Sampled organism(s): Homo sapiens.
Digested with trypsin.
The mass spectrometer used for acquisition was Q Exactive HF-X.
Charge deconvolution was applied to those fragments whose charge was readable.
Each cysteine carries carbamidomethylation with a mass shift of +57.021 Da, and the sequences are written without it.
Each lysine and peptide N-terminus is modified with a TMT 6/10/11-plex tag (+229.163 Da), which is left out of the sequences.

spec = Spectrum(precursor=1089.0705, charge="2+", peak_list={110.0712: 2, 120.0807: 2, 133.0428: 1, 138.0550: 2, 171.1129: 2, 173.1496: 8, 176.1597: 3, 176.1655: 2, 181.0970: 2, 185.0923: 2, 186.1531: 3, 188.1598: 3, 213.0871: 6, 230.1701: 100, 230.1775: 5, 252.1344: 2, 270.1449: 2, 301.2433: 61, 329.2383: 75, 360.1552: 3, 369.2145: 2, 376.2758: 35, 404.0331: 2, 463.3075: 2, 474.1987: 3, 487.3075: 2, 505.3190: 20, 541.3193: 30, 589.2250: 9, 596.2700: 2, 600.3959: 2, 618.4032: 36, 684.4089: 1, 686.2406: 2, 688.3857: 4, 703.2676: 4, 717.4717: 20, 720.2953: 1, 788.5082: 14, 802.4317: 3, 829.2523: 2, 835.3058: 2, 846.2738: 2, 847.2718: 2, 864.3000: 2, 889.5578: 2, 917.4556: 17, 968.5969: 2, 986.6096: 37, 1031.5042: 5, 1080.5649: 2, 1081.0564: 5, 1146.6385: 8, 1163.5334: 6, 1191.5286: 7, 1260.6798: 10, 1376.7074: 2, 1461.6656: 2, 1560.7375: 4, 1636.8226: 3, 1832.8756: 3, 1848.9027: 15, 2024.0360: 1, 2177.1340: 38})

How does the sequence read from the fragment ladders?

Neutral precursor mass: 2176.126 Da, from m/z 1089.0705 at charge 2+.

Series: y; read from: C-terminus; start: water plus a proton (19.018):
y1 376.2758: +357.2580 = K(+229.16)
y2 505.3190: +129.0432 = E
y3 618.4032: +113.0842 = L/I
y4 717.4717: +99.0685 = V
y5 788.5082: +71.0365 = A
y6 889.5578: +101.0496 = T
y7 986.6096: +97.0518 = P
y8 1146.6385: +160.0289 = C(+57.02)
y9 1260.6798: +114.0413 = N
y? 1636.8226: +376.1428 = residues not identified by this step
y? 1848.9027: +212.0801 = a gap that could be D + P
How far from the last y ion to MH+? 328.23 = V with the terminal +229.16

b ions in order from the N-terminus, measured from a proton (1.007):
b1 329.2383: +328.2310 = V with the terminal +229.16
b3 541.3193: +212.0810 = a gap that could be D + P
b4 688.3857: +147.0664 = F
b5 802.4317: +114.0460 = N
b6 917.4556: +115.0239 = D
b7 1031.5042: +114.0486 = N
b8 1191.5286: +160.0244 = C(+57.02)

The steps fix V<212.0810>FNDNCPTAVLEK, where a mass stands for residues that they leave open. L stands for leucine or isoleucine, which have the same mass.

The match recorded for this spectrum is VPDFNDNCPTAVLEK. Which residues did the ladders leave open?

PD accounts for the 212.0810 gap (calc. 212.080).
The peptide's calculated mass is 2176.124 Da.

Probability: 0.99
Ions assigned: 230.17 tag ion, 329.24 b1+, 301.24 a1+, 2177.13 p+, 986.61 y7+, 618.40 y3+, 376.28 y1+, 541.32 b3+, 505.32 y2+, 717.47 y4+, 917.46 b6+, 1848.90 y14+, 788.51 y5+, 1260.68 y9+, 589.23 internal-PDFND, 1146.64 y8+, 1191.53 b8+, 213.09 internal-PD, 1163.53 a8+, 1031.50 b7+, 688.39 b4+, 703.27 internal-PDFNDN, 802.43 b5+, 1636.82 y12+, 360.16 internal-PDF, 474.20 internal-PDFN, 171.11 internal-AV, 185.09 internal-PD-CO, 968.60 y7-H2O+, 120.08 immonium F, 270.14 internal-PTA, 252.13 internal-PTA-H2O, 369.21 internal-PTAV, 487.31 y2-H2O+, 600.40 y3-H2O+, 1080.56 p-NH3++, 889.56 y6+, 133.04 immonium C(cam)